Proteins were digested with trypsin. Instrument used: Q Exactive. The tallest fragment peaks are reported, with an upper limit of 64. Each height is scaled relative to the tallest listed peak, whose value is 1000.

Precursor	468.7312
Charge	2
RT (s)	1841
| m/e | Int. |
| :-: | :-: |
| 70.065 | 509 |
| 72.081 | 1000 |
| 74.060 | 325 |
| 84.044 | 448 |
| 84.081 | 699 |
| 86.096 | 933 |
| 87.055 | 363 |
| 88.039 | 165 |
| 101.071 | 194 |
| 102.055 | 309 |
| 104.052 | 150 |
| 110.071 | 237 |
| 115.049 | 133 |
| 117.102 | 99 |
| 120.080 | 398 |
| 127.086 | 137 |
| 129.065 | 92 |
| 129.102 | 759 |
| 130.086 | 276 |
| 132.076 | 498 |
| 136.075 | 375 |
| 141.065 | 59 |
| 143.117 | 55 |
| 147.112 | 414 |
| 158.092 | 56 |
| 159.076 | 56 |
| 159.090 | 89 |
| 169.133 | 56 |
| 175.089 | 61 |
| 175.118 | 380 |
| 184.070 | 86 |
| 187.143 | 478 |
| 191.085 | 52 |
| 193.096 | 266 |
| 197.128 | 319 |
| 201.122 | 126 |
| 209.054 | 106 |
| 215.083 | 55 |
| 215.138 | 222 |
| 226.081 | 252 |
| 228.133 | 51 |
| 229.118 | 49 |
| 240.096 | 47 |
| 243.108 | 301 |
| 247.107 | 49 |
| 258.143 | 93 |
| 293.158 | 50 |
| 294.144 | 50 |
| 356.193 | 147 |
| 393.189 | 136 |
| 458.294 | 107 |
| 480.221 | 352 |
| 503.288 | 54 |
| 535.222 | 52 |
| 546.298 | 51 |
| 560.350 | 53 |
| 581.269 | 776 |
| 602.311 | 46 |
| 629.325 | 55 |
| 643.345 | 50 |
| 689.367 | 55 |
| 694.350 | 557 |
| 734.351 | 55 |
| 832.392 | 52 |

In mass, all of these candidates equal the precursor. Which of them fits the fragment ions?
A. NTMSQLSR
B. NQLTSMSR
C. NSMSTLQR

B (NQLTSMSR). Count the b and y ions that match: 2 for A, 7 for B and 1 for C.

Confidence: almost certain
Peak identities:
74.060: T immonium
84.044: Q-NH3 immonium
86.096: L/I immonium
87.055: a1
101.071: Q immonium
104.052: M immonium
158.092: y1-NH3
175.118: y1
226.081: b2-NH3
243.108: b2
356.193: b3
393.189: y3
480.221: y4
581.269: y5
694.350: y6